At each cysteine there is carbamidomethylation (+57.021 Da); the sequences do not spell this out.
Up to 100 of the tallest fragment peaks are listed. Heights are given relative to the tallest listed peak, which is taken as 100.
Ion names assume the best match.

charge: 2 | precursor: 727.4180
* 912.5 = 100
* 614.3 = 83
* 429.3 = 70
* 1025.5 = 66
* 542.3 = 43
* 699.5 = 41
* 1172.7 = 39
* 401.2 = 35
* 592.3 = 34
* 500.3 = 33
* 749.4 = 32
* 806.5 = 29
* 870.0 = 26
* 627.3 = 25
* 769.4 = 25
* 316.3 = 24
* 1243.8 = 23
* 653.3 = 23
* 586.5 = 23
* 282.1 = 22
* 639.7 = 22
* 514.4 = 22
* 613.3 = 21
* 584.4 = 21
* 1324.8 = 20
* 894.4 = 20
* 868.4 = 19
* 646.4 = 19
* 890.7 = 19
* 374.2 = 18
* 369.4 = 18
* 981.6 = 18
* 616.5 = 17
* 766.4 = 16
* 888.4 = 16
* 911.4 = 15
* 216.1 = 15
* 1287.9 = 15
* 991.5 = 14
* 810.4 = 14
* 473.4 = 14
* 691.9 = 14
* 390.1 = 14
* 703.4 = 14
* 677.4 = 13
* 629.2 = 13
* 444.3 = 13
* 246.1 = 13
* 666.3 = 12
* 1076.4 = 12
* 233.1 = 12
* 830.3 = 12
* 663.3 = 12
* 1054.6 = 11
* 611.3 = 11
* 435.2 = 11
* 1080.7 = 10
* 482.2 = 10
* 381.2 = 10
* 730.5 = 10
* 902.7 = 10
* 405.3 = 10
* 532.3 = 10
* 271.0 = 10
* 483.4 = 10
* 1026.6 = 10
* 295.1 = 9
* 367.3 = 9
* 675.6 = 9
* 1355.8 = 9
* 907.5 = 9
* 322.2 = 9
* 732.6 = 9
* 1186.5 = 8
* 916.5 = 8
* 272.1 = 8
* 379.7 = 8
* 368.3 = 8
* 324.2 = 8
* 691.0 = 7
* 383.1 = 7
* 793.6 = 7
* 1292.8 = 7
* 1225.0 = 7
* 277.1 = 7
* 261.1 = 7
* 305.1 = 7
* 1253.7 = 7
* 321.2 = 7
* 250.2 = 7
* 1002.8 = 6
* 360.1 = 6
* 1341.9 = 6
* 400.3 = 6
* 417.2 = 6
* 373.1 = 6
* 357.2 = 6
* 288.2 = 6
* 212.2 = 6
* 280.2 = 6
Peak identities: y(3) at 374.2, y(4) at 473.4, y(5) at 586.5, y(6) at 749.4, y(7) at 912.5, y(8) at 1025.5, y(9) at 1172.7, y(10) at 1243.8, b(3) at 282.1, b(4) at 429.3, b(5) at 542.3, b(7) at 868.4, b(8) at 981.6, b(9) at 1080.7, y(3)-17 at 357.2, a(4) at 401.2, a(5) at 514.4, y(8) M+1 at 1026.6
Interpretation: LPAFLYYLVAQR 99%
Mods: none
Calculated monoisotopic mass: 1452.8129 Da
Mass error: +5.9 ppm
Share of listed intensity explained: 33%
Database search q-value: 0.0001
Residues whose order the peaks leave open: L1-P2, A10-R12

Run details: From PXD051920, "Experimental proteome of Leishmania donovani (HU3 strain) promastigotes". The sample originates from Leishmania donovani. Recorded for this sample: strain: HU3; material: promastigote cells; time: mid-logarithmic growth phase; medium: RPMI with 10% fetal bovine serum and hemin. The proteins were cleaved with trypsin. Acquisition was done on LTQ Orbitrap Velos. Expect fragment mass errors of up to 0.5 m/z.